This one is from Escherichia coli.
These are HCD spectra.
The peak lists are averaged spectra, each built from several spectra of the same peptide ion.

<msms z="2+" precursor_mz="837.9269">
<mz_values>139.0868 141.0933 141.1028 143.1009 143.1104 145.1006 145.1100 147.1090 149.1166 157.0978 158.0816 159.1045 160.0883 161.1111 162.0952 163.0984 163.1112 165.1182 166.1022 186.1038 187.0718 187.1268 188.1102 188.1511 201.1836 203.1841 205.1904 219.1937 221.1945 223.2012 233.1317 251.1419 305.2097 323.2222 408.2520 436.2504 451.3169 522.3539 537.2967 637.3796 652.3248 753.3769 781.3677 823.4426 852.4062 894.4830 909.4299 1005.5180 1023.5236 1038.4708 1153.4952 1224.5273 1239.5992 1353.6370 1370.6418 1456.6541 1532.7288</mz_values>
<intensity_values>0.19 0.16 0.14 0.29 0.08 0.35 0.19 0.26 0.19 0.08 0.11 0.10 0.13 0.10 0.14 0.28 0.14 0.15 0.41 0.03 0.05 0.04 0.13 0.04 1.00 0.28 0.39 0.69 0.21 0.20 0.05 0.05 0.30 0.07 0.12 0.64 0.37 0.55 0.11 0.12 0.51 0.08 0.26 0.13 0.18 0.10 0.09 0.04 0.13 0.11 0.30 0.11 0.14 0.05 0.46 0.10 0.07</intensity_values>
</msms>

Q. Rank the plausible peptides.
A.
* (+304.21)-MTDEAGEDAK(+304.21)	almost certain

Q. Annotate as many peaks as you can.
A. 451.3169 y1 +K(+304.21) | 522.3539 y2 +A | 637.3796 y3 +D | 823.4426 y5 +GE | 894.4830 y6 +A | 1023.5236 y7 +E | 1239.5992 y9 +TD | 436.2504 b1 +(+304.21)-M | 537.2967 b2 +T | 652.3248 b3 +D | 781.3677 b4 +E | 852.4062 b5 +A | 909.4299 b6 +G | 1038.4708 b7 +E | 1153.4952 b8 +D | 1224.5273 b9 +A | 1005.5180 y7-H2O | 408.2520 a1 | 753.3769 a4 | 305.2097 whole tag

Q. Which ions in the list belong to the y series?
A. y1, y2, y3, y5, y6, y7 and y9.

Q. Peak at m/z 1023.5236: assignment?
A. m/z 1023.5236 = y7; the last 7 residues (EAGEDAK), charge 1+.

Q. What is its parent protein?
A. Inorganic pyrophosphatase (ppa, P0A7A9), residues 96 to 105.

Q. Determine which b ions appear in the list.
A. b1, b2, b3, b4, b5, b6, b7, b8 and b9.